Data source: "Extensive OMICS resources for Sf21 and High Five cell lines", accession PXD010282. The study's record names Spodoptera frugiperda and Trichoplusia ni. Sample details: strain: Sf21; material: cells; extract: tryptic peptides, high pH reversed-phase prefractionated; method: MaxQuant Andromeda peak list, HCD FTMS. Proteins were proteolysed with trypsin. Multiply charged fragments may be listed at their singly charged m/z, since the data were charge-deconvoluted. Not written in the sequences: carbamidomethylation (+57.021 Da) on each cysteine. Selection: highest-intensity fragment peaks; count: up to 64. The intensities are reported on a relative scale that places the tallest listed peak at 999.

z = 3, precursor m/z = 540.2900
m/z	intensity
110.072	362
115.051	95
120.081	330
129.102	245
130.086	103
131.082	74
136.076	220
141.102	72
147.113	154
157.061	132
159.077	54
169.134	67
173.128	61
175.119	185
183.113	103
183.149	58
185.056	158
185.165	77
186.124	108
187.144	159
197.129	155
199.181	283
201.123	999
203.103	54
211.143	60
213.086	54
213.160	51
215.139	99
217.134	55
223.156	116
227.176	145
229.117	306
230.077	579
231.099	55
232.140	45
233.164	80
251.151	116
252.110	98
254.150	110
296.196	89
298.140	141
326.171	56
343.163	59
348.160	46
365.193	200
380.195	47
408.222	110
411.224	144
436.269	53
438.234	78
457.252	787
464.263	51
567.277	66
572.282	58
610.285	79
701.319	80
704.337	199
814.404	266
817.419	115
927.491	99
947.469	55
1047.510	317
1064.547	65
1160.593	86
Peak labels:
y1 +R: 175.119
y4 +PAN: 457.252
y5 +D: 572.282
y6 +E: 701.319
y7 +L: 814.404
y8 +I: 927.491
y9 +H: 1064.547
b2 +DL: 229.117
y9-NH3: 1047.510
y10-H2O: 1160.593
a2: 201.123
int LNH: 365.193
int VLNH: 464.263
imm(H): 110.072
Sequences that fit: {"DLVLNHILEDPANR": "99%"}
Mods: none
Molecular formula: C70H115N21O23
Calculated mass: 1617.8475 Da
Bond coverage: 8 of 13
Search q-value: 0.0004
Observed mass: 1617.848 Da
Stretches of unproven order: D1-L2, V3-N5, P11-N13